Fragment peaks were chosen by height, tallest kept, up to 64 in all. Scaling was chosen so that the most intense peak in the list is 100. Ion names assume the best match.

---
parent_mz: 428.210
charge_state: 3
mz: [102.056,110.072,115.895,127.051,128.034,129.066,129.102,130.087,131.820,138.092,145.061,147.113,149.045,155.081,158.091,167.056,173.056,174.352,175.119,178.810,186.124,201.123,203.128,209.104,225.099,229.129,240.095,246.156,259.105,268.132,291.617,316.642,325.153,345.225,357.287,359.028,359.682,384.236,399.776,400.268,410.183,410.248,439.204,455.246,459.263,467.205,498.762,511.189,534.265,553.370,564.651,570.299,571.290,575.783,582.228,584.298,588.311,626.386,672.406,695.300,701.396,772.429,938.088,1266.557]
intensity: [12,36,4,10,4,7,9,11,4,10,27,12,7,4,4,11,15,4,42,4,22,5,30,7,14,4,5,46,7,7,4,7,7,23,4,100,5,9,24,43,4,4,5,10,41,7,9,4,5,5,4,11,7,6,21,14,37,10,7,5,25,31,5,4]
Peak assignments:
y1 +R	175.119
y2 +A	246.156
y3 +V	345.225
y4 +N	459.263
y5 +E	588.311
y6 +I	701.396
y7 +A	772.429
y8++ +H	455.246
y9++ +S	498.762
y11++ +GN	584.298
b2 +N(deam)G	173.056
b5 +NSH	511.189
b6 +A	582.228
b6++	291.617
y1-NH3	158.091
y2-NH3	229.129
y5-H2O	570.299
y5-NH3	571.290
y11-NH3++	575.783
a2	145.061
a3	259.105
int HA	209.104
int SH	225.099
E immonium	102.056
H immonium	110.072
Best candidate: N(deam)GNSHAIENVAR
Confidence: confident
Mods: deamidation on N1
Monoisotopic mass: 1281.6062 Da
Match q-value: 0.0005
Organism: Bacillus subtilis
Neutral mass: 1281.608 Da
Residues whose order the peaks leave open: none

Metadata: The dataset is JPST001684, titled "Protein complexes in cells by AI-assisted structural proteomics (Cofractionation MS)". The sample comes from Bacillus subtilis subsp. subtilis str. 168. The sample: strain: 168. Digestion was done with trypsin. Data were collected on Q Exactive.